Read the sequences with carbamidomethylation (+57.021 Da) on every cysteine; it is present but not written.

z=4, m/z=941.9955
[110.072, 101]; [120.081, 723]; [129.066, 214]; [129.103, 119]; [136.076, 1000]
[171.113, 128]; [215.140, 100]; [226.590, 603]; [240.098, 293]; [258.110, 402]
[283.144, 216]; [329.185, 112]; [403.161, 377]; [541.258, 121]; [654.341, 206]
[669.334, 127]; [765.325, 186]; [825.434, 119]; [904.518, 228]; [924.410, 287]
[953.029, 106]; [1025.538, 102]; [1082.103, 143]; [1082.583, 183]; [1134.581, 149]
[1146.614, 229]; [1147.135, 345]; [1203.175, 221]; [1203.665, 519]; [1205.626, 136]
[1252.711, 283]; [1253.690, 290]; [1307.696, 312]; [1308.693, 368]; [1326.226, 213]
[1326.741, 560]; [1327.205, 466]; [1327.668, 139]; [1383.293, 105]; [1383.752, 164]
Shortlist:
  EQYFASSSTLFVIEFILFHYVEIRRWQDIK 60%
Interpreted peaks:
[110.072, 101] "immonium H"; [120.081, 723] "immonium F"; [129.066, 214] "n/a"; [129.103, 119] "y1-H2O"; [136.076, 1000] "immonium Y"
[171.113, 128] "n/a"; [215.140, 100] "n/a"; [226.590, 603] "n/a"; [240.098, 293] "b2-H2O"; [258.110, 402] "b2"
[283.144, 216] "n/a"; [329.185, 112] "n/a"; [403.161, 377] "b3-H2O"; [541.258, 121] "n/a"; [654.341, 206] "n/a"
[669.334, 127] "n/a"; [765.325, 186] "n/a"; [825.434, 119] "n/a"; [904.518, 228] "n/a"; [924.410, 287] "n/a"
[953.029, 106] "n/a"; [1025.538, 102] "n/a"; [1082.103, 143] "y16^2+"; [1082.583, 183] "n/a"; [1134.581, 149] "n/a"
[1146.614, 229] "y17^2+"; [1147.135, 345] "n/a"; [1203.175, 221] "y18^2+"; [1203.665, 519] "n/a"; [1205.626, 136] "n/a"
[1252.711, 283] "y19^2+"; [1253.690, 290] "n/a"; [1307.696, 312] "n/a"; [1308.693, 368] "n/a"; [1326.226, 213] "y20^2+"
[1326.741, 560] "n/a"; [1327.205, 466] "n/a"; [1327.668, 139] "n/a"; [1383.293, 105] "n/a"; [1383.752, 164] "n/a"

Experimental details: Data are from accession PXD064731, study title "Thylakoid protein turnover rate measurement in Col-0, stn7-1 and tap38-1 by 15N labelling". Sample species: Arabidopsis thaliana. Experimental condition: strain: Col-0; genotype: wild type; treatment: 15N metabolic labelling. Proteolysis was carried out with trypsin. Spectra were acquired by HCD fragmentation; the instrument was Orbitrap Exploris 240.